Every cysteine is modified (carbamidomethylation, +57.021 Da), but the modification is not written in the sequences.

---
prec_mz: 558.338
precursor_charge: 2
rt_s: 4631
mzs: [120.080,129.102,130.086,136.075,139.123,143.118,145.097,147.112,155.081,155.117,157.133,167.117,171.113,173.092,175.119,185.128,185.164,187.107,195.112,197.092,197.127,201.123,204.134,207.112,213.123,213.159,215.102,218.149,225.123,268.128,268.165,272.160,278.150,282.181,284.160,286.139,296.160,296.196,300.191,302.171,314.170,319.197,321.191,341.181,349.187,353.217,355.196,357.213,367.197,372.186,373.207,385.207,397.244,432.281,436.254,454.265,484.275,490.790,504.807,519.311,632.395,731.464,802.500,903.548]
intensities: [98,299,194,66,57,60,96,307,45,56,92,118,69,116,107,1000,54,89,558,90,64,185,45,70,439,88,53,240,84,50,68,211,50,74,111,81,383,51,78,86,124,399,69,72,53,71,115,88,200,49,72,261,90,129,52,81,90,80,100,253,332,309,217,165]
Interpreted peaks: 147.112 y1+, 218.149 y2+, 319.197 y3+, 432.281 y4+, 519.311 y5+, 632.395 y6+, 731.464 y7+, 802.500 y8+, 903.548 y9+, 213.123 b2+, 314.170 b3+, 385.207 b4+, 484.275 b5+, 129.102 y1-H2O+, 130.086 y1-NH3+, 201.123 y2-NH3+, 302.171 y3-NH3+, 195.112 b2-H2O+, 296.160 b3-H2O+, 367.197 b4-H2O+, 185.128 a2+, 357.213 a4+, 143.118 internal-AV-CO, 145.097 internal-TA-CO, 155.081 internal-TA-H2O, 171.113 internal-AV, 173.092 internal-TA, 185.164 internal-VL-CO, 213.159 internal-VL, 272.160 internal-TAV, 282.181 internal-VLS-H2O, 300.191 internal-VLS, 373.207 internal-SITA
Match: [Delta:H(2)C(2)]-VSTAVLSITAK
ID confidence: 0.90
Modified residues: an acetaldehyde adduct on the N-terminus | Calculated mass: 1114.6598 Da | Explained intensity: 76% | Bond coverage: 9 of 10 | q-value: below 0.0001

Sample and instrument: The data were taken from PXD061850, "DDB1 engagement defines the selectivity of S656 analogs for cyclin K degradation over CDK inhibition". The sample derives from Homo sapiens. Conditions of this sample: strain: OCI-AML5; material: cells. Enzyme: trypsin. Instrument: Q Exactive HF, HCD.